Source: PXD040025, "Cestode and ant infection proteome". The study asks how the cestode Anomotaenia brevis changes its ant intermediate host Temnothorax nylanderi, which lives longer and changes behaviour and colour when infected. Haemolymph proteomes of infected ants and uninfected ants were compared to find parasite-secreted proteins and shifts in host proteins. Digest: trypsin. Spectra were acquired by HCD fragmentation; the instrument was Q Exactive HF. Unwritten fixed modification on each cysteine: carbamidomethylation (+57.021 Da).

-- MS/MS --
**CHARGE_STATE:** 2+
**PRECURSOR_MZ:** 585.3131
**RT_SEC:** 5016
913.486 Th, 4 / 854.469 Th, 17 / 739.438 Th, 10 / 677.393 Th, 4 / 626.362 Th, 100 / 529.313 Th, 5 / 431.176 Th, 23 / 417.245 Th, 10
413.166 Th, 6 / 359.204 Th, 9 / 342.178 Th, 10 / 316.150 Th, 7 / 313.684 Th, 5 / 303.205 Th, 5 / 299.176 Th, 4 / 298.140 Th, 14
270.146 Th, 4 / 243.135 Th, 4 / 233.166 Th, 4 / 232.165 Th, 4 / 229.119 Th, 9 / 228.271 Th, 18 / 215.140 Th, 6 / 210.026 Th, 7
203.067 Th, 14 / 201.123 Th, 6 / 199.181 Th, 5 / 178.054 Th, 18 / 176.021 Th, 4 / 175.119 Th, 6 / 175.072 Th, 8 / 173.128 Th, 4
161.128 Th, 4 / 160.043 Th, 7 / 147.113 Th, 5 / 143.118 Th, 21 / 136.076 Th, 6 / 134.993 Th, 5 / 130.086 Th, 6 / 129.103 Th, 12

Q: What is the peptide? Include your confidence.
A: N[Deamidated]SIDIPGIPSR
Confidence in the match: 98%

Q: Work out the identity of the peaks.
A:
y1: 175.119
y3: 359.204
y5: 529.313
y6: 626.362
y6++: 313.684
y7: 739.438
y8: 854.469
b2: 203.067
b3: 316.150
b4: 431.176
y3-NH3: 342.178
b3-H2O: 298.140
b4-H2O: 413.166
a2: 175.072
internal SI-CO: 173.128
internal SI: 201.123
internal ID: 229.119

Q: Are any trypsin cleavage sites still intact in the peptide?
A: Missed cleavages: none.